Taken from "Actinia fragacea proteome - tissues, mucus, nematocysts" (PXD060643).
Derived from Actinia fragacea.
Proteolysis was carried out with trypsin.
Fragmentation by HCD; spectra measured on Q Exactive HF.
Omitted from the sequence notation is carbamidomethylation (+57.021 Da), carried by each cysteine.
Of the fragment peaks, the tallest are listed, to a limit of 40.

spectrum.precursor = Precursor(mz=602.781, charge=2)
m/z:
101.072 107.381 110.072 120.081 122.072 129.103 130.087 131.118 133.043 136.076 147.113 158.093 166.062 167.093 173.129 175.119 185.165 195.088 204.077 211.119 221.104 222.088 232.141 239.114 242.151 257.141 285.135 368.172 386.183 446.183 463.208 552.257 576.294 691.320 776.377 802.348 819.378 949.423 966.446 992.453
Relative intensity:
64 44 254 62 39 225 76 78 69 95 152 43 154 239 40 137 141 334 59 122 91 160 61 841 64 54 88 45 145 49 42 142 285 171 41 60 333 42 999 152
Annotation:
101.07	immonium Q
110.07	immonium H
120.08	immonium F
133.04	immonium C(cam)
158.09	y1-NH3
175.12	y1
211.12	a2
221.10	b2-H2O
239.11	b2
257.14	HF-CO internal
285.14	HF internal
368.17	b3-H2O
386.18	b3
446.18	y3-NH3
463.21	y3
552.26	y8^2
576.29	y4
691.32	y5
802.35	y6-NH3
819.38	y6
949.42	y7-NH3
966.45	y7
Top hit: THFQDLCQR (0.99)
Modifications: only the fixed ones | Elemental formula: C50H77N17O16S | Monoisotopic mass: 1203.5455 Da | Cleavages seen: 7 of 8 | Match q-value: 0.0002 | Source protein: Uncharacterized protein LOC116289798 (LOC116289798, A0A6P8HAH1) | Location: 50-58 | Neutral mass: 1203.547 Da | Order not shown by the fragments: C7-Q8